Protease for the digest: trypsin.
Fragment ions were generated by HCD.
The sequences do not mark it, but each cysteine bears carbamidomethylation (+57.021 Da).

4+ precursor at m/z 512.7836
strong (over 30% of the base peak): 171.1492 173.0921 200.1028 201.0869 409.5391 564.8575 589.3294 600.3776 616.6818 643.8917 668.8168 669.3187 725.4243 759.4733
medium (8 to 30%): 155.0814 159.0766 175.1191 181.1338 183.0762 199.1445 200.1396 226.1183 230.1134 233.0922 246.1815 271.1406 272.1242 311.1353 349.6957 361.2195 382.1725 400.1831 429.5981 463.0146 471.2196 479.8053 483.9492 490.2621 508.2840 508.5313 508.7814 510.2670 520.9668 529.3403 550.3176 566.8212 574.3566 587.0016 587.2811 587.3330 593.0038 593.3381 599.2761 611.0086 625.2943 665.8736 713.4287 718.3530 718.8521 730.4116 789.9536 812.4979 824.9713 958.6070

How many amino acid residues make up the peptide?
Number of residues: 21.

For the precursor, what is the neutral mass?
M = (m/z − 1.00728) × 4 = 2047.105 Da.

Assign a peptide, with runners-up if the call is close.
#1 AEAQAQYSAAVAKGKSAGLVK [99%]

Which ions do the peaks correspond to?
- y2, 246.18
- y6, 574.36
- y8, 759.47
- y10, 958.61
- y10++, 479.81
- y11++, 529.34
- y12++, 564.86
- y13++, 600.38
- y14++, 643.89
- y14+++, 429.60
- y15++, 725.42
- y15+++, 483.95
- y17++, 824.97
- y17+++, 550.32
- y18+++, 593.00
- y19+++, 616.68
- b2, 201.09
- b3, 272.12
- b4, 400.18
- b5, 471.22
- b6, 599.28
- b2-H2O, 183.08
- b4-H2O, 382.17
- a2, 173.09
- precursor-H2O++++, 508.28
- precursor-NH3++++, 508.53
- internal SA, 159.08
- internal AQ, 200.10
- internal AK, 200.14
- internal SAA, 230.11
- internal AQA, 271.14
- precursor-NH3++++ 13C, 508.78
- y18+++ 13C, 593.34

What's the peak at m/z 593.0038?
The signal at m/z 593.0038 is annotated y18+++: the last 18 residues (QAQYSAAVAKGKSAGLVK), charge 3+.